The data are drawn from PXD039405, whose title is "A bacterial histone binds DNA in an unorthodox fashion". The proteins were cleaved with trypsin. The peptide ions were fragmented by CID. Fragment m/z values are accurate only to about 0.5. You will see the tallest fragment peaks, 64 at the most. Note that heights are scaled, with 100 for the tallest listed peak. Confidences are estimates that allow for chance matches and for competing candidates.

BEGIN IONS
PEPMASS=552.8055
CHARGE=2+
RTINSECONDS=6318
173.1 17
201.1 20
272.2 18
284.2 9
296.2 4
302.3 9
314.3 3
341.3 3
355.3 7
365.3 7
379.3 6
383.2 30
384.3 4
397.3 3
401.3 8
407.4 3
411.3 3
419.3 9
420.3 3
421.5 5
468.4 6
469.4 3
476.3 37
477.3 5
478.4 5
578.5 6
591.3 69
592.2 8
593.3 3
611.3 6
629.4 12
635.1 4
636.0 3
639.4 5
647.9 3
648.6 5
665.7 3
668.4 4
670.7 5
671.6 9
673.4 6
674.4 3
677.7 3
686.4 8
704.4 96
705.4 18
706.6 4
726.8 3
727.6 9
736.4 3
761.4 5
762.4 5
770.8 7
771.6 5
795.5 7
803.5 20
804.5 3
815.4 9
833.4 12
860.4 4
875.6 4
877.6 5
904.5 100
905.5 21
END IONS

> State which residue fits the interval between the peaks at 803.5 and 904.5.
A difference of 101.0 is observed; it matches threonine (T), residue mass 101.0.

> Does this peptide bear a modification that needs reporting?
No, none.

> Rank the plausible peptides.
TVTVLDGFPR (99%)

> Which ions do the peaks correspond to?
- a2, 173.1
- b2, 201.1
- y2, 272.2
- b3-H2O, 284.2
- y5++, 296.2
- b3, 302.3
- b4-H2O, 383.2
- b4, 401.3
- y3, 419.3
- y3 iso1, 420.3
- y4, 476.3
- y4 iso1, 477.3
- y5, 591.3
- y5 iso1, 592.2
- b6-H2O, 611.3
- b6, 629.4
- b7-H2O, 668.4
- y6, 704.4
- y6 iso1, 705.4
- y7, 803.5
- y7 iso1, 804.5
- b8-H2O, 815.4
- b8, 833.4
- y8, 904.5
- y8 iso1, 905.5

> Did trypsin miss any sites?
Missed cleavages: none.

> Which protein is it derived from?
Translation initiation factor (B9G79_17165, A0A1Z3NCH6, Bdellovibrio bacteriovorus), residues 64 to 73.

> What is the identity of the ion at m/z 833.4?
The signal at m/z 833.4 corresponds to b8, namely the first 8 residues (TVTVLDGF), charge 1+.